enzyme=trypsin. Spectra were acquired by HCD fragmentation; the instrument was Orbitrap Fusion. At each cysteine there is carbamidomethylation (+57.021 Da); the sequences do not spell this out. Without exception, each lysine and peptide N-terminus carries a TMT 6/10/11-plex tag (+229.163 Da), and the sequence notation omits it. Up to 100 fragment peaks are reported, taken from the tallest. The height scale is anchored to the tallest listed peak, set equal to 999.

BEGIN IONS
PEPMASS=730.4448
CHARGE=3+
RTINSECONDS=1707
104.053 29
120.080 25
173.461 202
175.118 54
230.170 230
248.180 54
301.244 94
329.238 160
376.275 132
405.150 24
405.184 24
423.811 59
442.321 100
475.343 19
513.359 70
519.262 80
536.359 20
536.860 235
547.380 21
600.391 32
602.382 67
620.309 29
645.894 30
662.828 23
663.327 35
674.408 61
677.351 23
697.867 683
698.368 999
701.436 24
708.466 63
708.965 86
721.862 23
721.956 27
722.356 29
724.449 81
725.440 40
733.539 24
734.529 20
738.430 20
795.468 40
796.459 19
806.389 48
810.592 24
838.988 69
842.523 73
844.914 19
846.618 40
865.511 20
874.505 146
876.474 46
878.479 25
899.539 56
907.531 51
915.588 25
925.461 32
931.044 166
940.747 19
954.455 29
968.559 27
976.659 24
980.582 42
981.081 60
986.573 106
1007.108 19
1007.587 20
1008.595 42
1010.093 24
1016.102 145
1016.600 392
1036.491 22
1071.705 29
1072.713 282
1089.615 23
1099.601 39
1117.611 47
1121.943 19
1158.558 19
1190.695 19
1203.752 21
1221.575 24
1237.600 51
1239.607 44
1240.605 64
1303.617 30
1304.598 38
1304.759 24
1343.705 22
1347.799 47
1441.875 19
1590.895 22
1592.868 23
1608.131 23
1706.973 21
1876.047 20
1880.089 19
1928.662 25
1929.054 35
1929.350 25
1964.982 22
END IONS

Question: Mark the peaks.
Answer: 376.275 y(1) +K, 733.539 y(2) +K, 846.618 y(3) +L, 423.811 y(3)++, 1072.713 y(5) +PE, 536.860 y(5)++, 1203.752 y(6) +M, 602.382 y(6)++, 645.894 y(7)++ +S, 1347.799 y(8) +G, 674.408 y(8)++, 795.468 y(10)++ +EL, 838.988 y(11)++ +S, 874.505 y(12)++ +A, 931.044 y(13)++ +I, 329.238 b(1) +V, 442.321 b(2) +I, 513.359 b(3) +A, 600.391 b(4) +S, 842.523 b(6) +EL, 899.539 b(7) +G, 986.573 b(8) +S, 1117.611 b(9) +M, 1343.705 b(11) +PE, 907.531 b(13)++ +LK, 968.559 b(8)-H2O, 1099.601 b(9)-H2O, 301.244 a(1), 1089.615 a(9), 104.053 imm(M), 230.170 tag ion

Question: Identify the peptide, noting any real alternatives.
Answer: VIASELGSMPELKK
Confidence: very high

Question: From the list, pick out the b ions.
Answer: b1, b2, b3, b4, b6, b7, b8, b9, b11 and b13.

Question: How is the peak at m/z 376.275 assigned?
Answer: Ion y(1) is the peak at m/z 376.275: the last residue (K), charge 1+.

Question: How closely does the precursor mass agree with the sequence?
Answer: The expected m/z is 730.4443, making the error +0.7 ppm.